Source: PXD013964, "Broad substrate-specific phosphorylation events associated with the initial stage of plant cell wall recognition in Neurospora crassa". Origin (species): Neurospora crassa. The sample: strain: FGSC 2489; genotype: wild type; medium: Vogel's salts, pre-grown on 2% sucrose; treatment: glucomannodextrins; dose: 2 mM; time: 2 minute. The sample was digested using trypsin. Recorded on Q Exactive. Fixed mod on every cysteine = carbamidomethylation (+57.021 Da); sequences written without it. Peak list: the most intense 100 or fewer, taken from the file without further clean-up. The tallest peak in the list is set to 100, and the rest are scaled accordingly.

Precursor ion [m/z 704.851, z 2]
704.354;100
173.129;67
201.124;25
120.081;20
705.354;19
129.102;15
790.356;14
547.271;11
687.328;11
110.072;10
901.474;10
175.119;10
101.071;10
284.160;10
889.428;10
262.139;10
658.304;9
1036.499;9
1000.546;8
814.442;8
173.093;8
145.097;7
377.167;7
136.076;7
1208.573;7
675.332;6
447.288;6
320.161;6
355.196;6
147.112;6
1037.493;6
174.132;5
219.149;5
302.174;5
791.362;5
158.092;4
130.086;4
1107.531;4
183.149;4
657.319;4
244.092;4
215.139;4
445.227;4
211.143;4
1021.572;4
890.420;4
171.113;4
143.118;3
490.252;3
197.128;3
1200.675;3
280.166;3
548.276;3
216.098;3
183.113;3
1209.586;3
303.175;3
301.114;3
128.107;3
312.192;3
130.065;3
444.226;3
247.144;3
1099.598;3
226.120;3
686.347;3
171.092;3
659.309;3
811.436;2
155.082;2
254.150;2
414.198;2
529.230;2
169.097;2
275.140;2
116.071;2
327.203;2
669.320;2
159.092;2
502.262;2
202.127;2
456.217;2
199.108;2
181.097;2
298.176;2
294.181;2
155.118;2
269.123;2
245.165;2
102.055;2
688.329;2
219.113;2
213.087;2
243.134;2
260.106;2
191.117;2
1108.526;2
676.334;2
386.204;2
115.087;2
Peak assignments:
m/z 101.071: imm(Q)
m/z 120.081: imm(F)
m/z 129.102: y1-H2O+
m/z 130.086: y1-NH3+
m/z 143.118: int(GL-CO)
m/z 145.097: int(TA-CO)
m/z 147.112: y1+
m/z 155.082: int(TA-H2O)
m/z 171.113: int(GL)
m/z 173.093: int(TA)
m/z 173.129: a2+
m/z 174.132: a2+ isotope
m/z 183.113: b2-H2O+
m/z 191.117: int(AF-CO)
m/z 201.124: b2+
m/z 202.127: b2+ isotope
m/z 216.098: int(DQ-CO)
m/z 219.113: int(AF)
m/z 219.149: int(FV-CO)
m/z 244.092: int(DQ)
m/z 247.144: int(FV)
m/z 262.139: y2+
m/z 284.160: b3-H2O+
m/z 301.114: int(DQG)
m/z 302.174: b3+
m/z 320.161: int(TAF)
m/z 355.196: b4-H2O+
m/z 377.167: y3+
m/z 414.198: int(DQGL)
m/z 490.252: y4+
m/z 502.262: b5-H2O+
m/z 547.271: y5+
m/z 548.276: y5+ isotope
m/z 657.319: y6-H2O+
m/z 658.304: y6-NH3+
m/z 659.309: y6-NH3+ isotope
m/z 675.332: y6+
m/z 676.334: y6+ isotope
m/z 790.356: y7+
m/z 791.362: y7+ isotope
m/z 889.428: y8+
m/z 1036.499: y9+
m/z 1107.531: y10+
m/z 1108.526: y10+ isotope
m/z 1208.573: y11+
m/z 1209.586: y11+ isotope
Match: TVTAFVDQGLDDK 99%
Elemental formula: C61H97N15O23
Theoretical neutral mass: 1407.6882 Da
Share of listed intensity explained: 53%
Backbone bonds with an ion: 11 of 12
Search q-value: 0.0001
Species: Neurospora crassa
Stretches of unproven order: T1-V2